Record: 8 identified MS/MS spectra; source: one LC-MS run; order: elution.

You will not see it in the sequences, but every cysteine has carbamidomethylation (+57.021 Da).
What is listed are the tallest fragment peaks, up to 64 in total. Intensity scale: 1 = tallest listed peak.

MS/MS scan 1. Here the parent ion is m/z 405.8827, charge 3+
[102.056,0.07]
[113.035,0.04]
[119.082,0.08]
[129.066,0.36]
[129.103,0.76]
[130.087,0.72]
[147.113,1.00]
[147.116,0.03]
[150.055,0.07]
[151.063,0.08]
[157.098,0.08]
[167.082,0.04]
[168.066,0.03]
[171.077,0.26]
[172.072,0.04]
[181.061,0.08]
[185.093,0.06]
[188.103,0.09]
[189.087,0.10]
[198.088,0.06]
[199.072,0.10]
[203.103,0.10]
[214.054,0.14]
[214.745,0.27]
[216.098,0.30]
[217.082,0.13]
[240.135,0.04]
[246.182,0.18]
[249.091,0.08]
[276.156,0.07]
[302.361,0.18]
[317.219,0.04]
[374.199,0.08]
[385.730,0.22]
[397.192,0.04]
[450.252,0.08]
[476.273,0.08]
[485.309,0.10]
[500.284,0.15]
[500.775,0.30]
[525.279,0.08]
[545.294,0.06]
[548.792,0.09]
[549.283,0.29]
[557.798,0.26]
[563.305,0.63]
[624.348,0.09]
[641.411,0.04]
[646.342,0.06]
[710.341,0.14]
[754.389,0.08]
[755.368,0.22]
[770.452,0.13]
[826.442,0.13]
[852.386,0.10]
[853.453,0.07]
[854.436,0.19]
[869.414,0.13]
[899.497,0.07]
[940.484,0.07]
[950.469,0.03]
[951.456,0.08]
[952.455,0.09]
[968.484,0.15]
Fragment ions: y(1) at 147.11, y(2) at 246.18, y(3) at 317.22, y(5) at 485.31, y(6) at 641.41, y(7) at 770.45, y(7)^2 at 385.73, y(8) at 899.50, y(8)^2 at 450.25, y(9)^2 at 500.78, y(10)^2 at 557.80, b(2) at 216.10, y(1)-H2O at 129.10, y(1)-NH3 at 130.09, y(10)-H2O^2 at 548.79, y(10)-NH3^2 at 549.28, b(2)-H2O at 198.09, b(2)-NH3 at 199.07, b(9)-H2O at 952.46, a(2) at 188.10, internal PAA at 240.14, E immonium at 102.06
Best hit: TNTQ[+0.9840]ERPAAVK
ID confidence: 99%
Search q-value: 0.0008
Precursor neutral mass: 1214.626 Da

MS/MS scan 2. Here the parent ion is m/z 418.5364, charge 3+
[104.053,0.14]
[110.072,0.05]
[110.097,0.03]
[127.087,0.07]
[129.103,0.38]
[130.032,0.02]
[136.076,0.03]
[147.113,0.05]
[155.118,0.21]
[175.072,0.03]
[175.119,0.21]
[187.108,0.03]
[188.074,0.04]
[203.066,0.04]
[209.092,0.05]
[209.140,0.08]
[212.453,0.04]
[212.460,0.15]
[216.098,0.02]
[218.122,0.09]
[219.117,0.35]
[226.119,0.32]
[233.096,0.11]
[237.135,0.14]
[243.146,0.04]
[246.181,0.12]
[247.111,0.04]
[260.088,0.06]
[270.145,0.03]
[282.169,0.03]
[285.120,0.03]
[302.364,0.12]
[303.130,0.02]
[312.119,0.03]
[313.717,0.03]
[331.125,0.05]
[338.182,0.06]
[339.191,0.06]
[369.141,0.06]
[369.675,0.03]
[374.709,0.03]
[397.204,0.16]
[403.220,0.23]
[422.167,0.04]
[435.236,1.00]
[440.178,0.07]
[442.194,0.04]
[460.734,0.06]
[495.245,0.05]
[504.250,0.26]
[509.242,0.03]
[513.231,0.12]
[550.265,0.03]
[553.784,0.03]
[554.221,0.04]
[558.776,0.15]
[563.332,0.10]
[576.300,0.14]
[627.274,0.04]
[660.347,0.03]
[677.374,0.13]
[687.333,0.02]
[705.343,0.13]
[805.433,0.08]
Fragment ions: y(1) at 175.12, y(2) at 338.18, y(3) at 435.24, y(3)^2 at 218.12, y(4) at 563.33, y(4)^2 at 282.17, y(5) at 677.37, y(5)^2 at 339.19, y(6)^2 at 374.71, y(7) at 805.43, y(7)^2 at 403.22, y(8)^2 at 460.73, y(9)^2 at 504.25, y(10)^2 at 553.78, b(2) at 247.11, y(5)-NH3 at 660.35, y(9)-H2O^2 at 495.25, b(3)-CH4SO at 270.15, b(5)-CH4SO at 442.19, b(6)-CH4SO at 513.23, b(7)-CH4SO at 627.27, a(2) at 219.12, p-CH4SO^3 at 397.20, internal SD-CO at 175.07, internal VS at 187.11, internal SD at 203.07, internal NK at 243.15, internal SDG at 260.09, internal SDGA at 331.13, M immonium at 104.05, Y immonium at 136.08
Best hit: M[+15.9949]VSDGANKPYR
ID confidence: 99%
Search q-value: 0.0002
Protein match: NADH-quinone oxidoreductase subunit D (nuoD, Q5ZRU1)
Precursor neutral mass: 1252.587 Da

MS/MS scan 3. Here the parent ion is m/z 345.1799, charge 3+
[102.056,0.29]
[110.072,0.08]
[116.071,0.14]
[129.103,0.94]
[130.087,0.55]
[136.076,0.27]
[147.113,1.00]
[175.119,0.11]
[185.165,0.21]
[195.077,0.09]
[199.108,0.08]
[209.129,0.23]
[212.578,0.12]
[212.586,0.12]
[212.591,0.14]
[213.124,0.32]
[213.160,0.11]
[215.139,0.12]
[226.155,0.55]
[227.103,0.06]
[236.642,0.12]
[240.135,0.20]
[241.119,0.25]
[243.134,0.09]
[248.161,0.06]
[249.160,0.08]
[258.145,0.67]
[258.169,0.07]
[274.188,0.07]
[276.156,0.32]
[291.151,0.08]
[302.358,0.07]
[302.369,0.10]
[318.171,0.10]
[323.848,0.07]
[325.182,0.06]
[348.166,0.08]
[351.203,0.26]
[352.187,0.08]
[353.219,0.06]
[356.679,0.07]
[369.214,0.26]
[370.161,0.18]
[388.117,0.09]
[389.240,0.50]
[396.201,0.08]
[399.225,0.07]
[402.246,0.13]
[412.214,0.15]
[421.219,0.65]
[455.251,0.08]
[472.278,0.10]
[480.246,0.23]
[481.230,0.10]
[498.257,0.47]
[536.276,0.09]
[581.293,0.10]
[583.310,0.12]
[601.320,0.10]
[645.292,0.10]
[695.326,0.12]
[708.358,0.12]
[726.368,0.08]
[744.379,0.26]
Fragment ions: y(1) at 147.11, y(2) at 276.16, y(3) at 389.24, y(4) at 536.28, b(2) at 226.16, b(3) at 369.21, b(4) at 498.26, b(5) at 645.29, y(1)-H2O at 129.10, y(1)-NH3 at 130.09, y(2)-H2O at 258.15, y(4)-CH4SO at 472.28, y(5)-CH4SO at 601.32, y(6)-CH4SO at 744.38, b(2)-NH3 at 209.13, b(3)-H2O at 351.20, b(3)-NH3 at 352.19, b(4)-H2O at 480.25, b(4)-NH3 at 481.23, b(4)-NH3^2 at 241.12, b(5)-CH4SO at 581.29, p-CH4SO^3 at 323.85, internal LE-CO at 215.14, internal LE at 243.13, internal PE[+14.0157]E at 370.16, E immonium at 102.06
Best hit: KPE[+14.0157]EM[+15.9949]LEK
ID confidence: 90%
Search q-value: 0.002
Precursor neutral mass: 1032.518 Da

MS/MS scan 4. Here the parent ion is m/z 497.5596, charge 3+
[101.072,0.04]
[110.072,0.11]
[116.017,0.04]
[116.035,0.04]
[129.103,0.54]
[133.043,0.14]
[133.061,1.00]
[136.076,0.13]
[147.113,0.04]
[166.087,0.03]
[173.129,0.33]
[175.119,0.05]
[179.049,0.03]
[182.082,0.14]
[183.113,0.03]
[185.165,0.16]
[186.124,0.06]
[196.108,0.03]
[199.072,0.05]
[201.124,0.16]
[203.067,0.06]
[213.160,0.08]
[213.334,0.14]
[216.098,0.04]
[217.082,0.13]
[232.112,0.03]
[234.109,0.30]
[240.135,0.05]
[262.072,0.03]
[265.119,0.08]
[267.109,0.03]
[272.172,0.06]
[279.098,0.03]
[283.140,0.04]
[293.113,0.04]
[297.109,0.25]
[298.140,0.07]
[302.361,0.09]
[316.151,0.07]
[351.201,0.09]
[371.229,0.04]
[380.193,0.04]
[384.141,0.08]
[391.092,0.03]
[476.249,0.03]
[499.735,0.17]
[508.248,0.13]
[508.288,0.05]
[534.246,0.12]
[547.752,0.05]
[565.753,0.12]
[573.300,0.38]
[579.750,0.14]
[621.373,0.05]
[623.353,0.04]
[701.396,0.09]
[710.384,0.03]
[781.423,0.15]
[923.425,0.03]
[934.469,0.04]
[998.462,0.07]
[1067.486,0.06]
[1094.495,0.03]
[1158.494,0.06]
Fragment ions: y(1) at 133.06, y(2) at 234.11, b(3) at 371.23, b(4) at 508.29, b(5) at 621.37, b(8) at 998.46, b(8)^2 at 499.74, b(9) at 1158.49, b(9)^2 at 579.75, y(1)-NH3 at 116.04, y(2)-H2O at 216.10, y(2)-NH3 at 217.08, y(3)-NH3 at 316.15, b(8)-CH4SO at 934.47, b(9)-CH4SO at 1094.50, internal IEH at 380.19, internal DDC at 391.09, H immonium at 110.07, C(cam) immonium at 133.04
Best hit: KIEHLM[+15.9949]DDCVTN
ID confidence: 99%
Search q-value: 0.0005
Precursor neutral mass: 1489.657 Da

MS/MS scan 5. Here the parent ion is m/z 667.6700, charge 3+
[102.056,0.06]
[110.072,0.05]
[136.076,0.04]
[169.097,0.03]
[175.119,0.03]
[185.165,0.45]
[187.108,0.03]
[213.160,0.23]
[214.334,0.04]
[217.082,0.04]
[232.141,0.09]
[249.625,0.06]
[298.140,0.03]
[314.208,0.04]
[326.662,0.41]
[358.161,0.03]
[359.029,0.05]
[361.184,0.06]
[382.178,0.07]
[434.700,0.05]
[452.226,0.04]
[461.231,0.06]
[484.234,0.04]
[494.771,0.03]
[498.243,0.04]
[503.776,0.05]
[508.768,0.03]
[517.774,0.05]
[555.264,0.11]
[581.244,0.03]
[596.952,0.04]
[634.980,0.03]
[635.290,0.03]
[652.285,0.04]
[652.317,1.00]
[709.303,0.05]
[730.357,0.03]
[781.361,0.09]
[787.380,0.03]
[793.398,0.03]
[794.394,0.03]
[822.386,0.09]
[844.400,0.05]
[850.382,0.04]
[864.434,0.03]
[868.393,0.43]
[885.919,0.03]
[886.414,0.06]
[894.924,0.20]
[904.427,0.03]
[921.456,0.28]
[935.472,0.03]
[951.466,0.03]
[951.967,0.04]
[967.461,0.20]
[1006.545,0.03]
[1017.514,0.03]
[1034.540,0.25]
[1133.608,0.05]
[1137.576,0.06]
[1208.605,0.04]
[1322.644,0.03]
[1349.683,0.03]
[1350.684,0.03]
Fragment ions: y(1) at 175.12, y(2) at 232.14, y(3) at 361.18, y(4) at 498.24, y(4)^2 at 249.63, y(5) at 555.26, y(6) at 652.32, y(6)^2 at 326.66, y(7) at 781.36, y(8) at 868.39, y(8)^2 at 434.70, y(9) at 967.46, y(9)^2 at 484.23, y(11) at 1137.58, y(12) at 1208.61, y(13) at 1322.64, y(14)^2 at 730.36, y(16)^2 at 787.38, y(17)^2 at 844.40, y(18)^2 at 894.92, y(18)^3 at 596.95, y(19)^2 at 951.47, b(2) at 213.16, b(3) at 314.21, b(8) at 793.40, b(9) at 864.43, b(10) at 921.46, b(10)^2 at 461.23, b(11) at 1034.54, b(11)^2 at 517.77, b(12) at 1133.61, b(14) at 1349.68, y(6)-NH3 at 635.29, y(7)-H2O^2 at 382.18, y(8)-H2O at 850.38, y(18)-H2O^2 at 885.92, y(18)-NH3^2 at 886.41, b(10)-NH3 at 904.43, b(10)-H2O^2 at 452.23, b(11)-NH3 at 1017.51, b(11)-H2O^2 at 508.77, a(2) at 185.17, a(11) at 1006.55, internal VS-H2O at 169.10, internal VS at 187.11, internal SE at 217.08, E immonium at 102.06, H immonium at 110.07, y(19)^2 isotope at 951.97, b(14) isotope at 1350.68
Best hit: VLTNGGHNAGIVSEPGHEGR
ID confidence: 99%
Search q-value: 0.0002
Precursor neutral mass: 1999.988 Da

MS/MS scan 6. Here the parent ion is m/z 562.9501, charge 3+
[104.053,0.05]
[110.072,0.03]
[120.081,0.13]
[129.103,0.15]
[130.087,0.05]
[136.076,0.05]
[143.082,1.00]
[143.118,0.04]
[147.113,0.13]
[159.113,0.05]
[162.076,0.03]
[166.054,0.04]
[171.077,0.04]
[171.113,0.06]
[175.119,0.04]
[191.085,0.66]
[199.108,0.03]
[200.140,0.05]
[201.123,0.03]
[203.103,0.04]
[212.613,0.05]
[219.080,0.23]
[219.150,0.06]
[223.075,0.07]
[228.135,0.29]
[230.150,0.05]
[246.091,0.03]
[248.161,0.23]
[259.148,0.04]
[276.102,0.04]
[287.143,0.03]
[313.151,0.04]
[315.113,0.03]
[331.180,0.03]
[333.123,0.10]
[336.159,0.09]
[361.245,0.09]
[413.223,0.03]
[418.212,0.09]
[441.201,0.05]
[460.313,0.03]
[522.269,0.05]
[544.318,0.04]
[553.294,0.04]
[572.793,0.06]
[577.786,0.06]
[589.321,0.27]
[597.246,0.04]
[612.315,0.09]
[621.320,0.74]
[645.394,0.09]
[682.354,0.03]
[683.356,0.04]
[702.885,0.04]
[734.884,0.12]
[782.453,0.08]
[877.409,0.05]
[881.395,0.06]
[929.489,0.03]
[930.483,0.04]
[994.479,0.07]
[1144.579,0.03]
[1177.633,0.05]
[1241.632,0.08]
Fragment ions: y(1) at 147.11, y(2) at 248.16, y(3) at 361.25, y(4) at 460.31, y(6) at 645.39, y(7) at 782.45, y(8) at 929.49, y(9)^2 at 522.27, y(10) at 1144.58, y(10)^2 at 572.79, y(11) at 1241.63, y(11)^2 at 621.32, y(14)^2 at 734.88, b(2) at 219.08, b(3) at 276.10, b(4) at 333.12, y(1)-H2O at 129.10, y(1)-NH3 at 130.09, y(2)-H2O at 230.15, y(11)-CH4SO at 1177.63, y(11)-CH4SO^2 at 589.32, y(11)-H2O^2 at 612.32, y(14)-CH4SO^2 at 702.89, b(4)-H2O at 315.11, a(2) at 191.09, internal GI-CO at 143.12, internal GI at 171.11, internal PT at 199.11, internal QV-CO at 200.14, internal QV at 228.14, internal MGG at 246.09, internal PTN at 313.15, internal PTNM[+15.9949]H at 597.25, M immonium at 104.05, H immonium at 110.07
Best hit: SMGGIPTNM[+15.9949]HGQVITK
ID confidence: 99%
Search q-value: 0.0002
Protein match: Succinate dehydrogenase flavoprotein subunit (sdhA, A0AAN5KTJ4)
Precursor neutral mass: 1685.828 Da

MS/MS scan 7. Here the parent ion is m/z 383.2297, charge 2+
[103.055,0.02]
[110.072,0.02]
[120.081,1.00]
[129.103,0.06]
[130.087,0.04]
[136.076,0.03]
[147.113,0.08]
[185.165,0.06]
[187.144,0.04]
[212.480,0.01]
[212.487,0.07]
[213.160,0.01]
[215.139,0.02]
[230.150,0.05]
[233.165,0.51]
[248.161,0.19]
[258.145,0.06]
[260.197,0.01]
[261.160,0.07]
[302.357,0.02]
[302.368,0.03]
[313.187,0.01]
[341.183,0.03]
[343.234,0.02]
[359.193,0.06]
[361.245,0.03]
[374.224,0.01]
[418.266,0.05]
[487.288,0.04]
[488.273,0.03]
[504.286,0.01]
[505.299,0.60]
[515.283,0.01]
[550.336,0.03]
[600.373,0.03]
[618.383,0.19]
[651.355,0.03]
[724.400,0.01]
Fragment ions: y(1) at 147.11, y(2) at 248.16, y(3) at 361.25, y(4) at 418.27, y(5) at 505.30, y(6) at 618.38, b(2) at 261.16, y(1)-H2O at 129.10, y(1)-NH3 at 130.09, y(2)-H2O at 230.15, y(3)-H2O at 343.23, y(5)-H2O at 487.29, y(5)-NH3 at 488.27, y(6)-H2O at 600.37, a(2) at 233.17, p-H2O^2 at 374.22, internal LT-CO at 187.14, internal LT at 215.14, internal LSG at 258.15, internal SGLT at 359.19, F immonium at 120.08
Best hit: FLSGLTK
ID confidence: 99%
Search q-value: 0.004
Precursor neutral mass: 764.445 Da

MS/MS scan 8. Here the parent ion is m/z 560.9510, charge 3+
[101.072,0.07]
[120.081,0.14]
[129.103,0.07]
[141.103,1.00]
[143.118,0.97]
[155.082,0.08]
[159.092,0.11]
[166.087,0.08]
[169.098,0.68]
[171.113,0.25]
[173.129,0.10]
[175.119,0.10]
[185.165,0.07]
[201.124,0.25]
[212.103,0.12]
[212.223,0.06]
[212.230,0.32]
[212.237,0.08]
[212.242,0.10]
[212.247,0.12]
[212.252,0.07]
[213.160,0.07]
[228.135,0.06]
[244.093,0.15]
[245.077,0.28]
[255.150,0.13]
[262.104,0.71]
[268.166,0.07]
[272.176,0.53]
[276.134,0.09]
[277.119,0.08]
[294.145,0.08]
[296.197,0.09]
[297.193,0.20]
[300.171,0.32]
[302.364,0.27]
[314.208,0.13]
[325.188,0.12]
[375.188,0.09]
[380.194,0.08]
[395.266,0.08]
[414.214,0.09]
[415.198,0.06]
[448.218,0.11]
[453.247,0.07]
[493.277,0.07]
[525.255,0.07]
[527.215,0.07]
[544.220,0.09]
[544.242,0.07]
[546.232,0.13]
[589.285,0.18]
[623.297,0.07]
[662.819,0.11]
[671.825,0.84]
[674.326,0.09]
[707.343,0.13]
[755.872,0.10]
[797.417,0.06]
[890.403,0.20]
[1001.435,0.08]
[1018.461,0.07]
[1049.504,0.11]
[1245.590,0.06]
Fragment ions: y(1) at 166.09, y(2) at 294.15, y(4) at 546.23, y(5) at 674.33, y(7) at 890.40, y(8) at 1018.46, y(11) at 1245.59, y(11)^2 at 623.30, y(12)^2 at 671.83, y(13)^2 at 707.34, y(14)^2 at 755.87, b(2) at 171.11, b(3) at 268.17, b(6) at 493.28, y(2)-H2O at 276.13, y(2)-NH3 at 277.12, y(8)-NH3 at 1001.44, y(12)-H2O^2 at 662.82, a(2) at 143.12, internal PGG at 212.10, internal GGI at 228.14, internal PGGI at 325.19, internal PAPGG at 380.19, internal PGGIQ at 453.25, Q immonium at 101.07, F immonium at 120.08
Best hit: GLPAPGGIQSEKHDQF
ID confidence: 99%
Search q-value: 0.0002
Protein match: Outer-membrane lipoprotein LolB (lpg0547, Q5ZY27)
Precursor neutral mass: 1679.831 Da

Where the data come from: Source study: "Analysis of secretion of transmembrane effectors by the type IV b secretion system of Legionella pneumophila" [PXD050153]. Organism(s): Legionella pneumophila. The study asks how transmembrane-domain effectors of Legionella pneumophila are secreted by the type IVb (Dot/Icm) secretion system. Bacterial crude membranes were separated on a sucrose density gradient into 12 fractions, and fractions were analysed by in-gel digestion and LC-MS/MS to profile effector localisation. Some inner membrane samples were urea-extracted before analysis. The proteins had been digested by trypsin. Instrument used: Q Exactive. Fragmentation used: HCD.